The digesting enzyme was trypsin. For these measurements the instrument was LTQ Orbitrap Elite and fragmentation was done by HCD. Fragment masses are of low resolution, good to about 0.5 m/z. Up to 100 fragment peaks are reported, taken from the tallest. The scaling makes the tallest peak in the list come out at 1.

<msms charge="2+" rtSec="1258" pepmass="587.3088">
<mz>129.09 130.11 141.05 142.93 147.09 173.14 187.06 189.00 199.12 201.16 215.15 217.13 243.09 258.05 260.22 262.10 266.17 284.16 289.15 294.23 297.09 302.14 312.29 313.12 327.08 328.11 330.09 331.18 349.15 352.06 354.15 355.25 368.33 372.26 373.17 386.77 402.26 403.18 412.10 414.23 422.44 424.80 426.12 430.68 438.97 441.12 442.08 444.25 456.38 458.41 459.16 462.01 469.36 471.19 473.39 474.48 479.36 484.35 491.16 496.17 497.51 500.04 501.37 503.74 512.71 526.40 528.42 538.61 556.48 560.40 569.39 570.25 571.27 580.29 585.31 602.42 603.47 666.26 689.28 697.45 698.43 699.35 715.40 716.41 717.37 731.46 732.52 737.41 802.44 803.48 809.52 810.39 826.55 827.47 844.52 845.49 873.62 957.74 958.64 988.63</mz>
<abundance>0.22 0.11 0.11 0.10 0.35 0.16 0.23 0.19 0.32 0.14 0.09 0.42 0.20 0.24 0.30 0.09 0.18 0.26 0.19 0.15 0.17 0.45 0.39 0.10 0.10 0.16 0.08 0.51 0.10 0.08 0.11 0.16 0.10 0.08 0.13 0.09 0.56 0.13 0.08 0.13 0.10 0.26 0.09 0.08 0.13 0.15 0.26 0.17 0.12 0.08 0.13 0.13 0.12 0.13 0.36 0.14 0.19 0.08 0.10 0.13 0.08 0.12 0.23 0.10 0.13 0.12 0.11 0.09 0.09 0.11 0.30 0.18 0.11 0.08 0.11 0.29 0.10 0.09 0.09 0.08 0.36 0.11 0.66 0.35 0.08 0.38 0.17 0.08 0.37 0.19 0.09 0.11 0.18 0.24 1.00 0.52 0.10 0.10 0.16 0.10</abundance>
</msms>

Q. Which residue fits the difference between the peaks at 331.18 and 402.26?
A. The gap is 71.08, which matches alanine (A), residue mass 71.04.

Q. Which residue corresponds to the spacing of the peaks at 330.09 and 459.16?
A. It works out to 129.07, which fits glutamate (E) (residue mass 129.04).

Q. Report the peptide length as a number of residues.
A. Residues: 11.

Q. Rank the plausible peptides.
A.
  ESIEQNAAALK	secure

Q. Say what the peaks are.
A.
129.09	y1-H2O
147.09	y1
189.00	a2
199.12	b2-H2O
217.13	b2
260.22	y2
302.14	a3
330.09	b3
331.18	y3
402.26	y4
403.18	y4 13C
441.12	b4-H2O
459.16	b4
473.39	y5
474.48	y5 13C
698.43	y7-NH3
699.35	y7-NH3 13C
715.40	y7
716.41	y7 13C
827.47	y8-NH3
844.52	y8
845.49	y8 13C

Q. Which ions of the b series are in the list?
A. b2, b3 and b4.